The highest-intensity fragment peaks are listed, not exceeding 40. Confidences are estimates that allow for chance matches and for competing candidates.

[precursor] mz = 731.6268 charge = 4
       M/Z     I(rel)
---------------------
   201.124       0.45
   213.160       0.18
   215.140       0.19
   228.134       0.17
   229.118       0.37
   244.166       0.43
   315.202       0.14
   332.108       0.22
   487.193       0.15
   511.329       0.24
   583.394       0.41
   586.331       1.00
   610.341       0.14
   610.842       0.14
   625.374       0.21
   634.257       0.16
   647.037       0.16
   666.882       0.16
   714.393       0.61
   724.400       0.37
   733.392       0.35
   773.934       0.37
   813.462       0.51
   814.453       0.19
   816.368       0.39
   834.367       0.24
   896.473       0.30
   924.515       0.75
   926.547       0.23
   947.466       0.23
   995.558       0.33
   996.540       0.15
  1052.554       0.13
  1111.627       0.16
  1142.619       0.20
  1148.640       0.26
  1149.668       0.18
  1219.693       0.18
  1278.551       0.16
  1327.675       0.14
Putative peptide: DSHFFSIITDDVVDIAGEEHLPVLVR [0.90]
Elemental formula: C132H203N33O42; Calculated monoisotopic mass: 2922.4763 Da; Mass error: +0.6 ppm; Bond coverage: 11 of 25; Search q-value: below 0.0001; Protein match: 52 kDa repressor of the inhibitor of the protein kinase (Thap12, Q9CUX1); Residues: 252-277; Organism: Mus musculus; Observed mass: 2922.478 Da
Assigned peaks: [(332.108, "int. TDD"), (487.193, "b4"), (583.394, "y5"), (610.341, "y11++"), (610.842, "y11++ isotope"), (634.257, "b5"), (666.882, "y12++"), (724.400, "y13++"), (773.934, "y14++"), (814.453, "y15-H2O++"), (816.368, "b7-H2O"), (834.367, "b7"), (947.466, "b8"), (1148.640, "y10"), (1219.693, "y11"), (1278.551, "b11")]

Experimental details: The sample comes from Mus musculus. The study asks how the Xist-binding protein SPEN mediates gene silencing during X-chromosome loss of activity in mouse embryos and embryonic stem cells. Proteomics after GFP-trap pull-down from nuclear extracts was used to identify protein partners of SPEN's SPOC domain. Sample details: material: nuclear extract; extract: GFP-trap immunoprecipitate. Cleaved with trypsin. Instrument and fragmentation method: Q Exactive HF-X, HCD.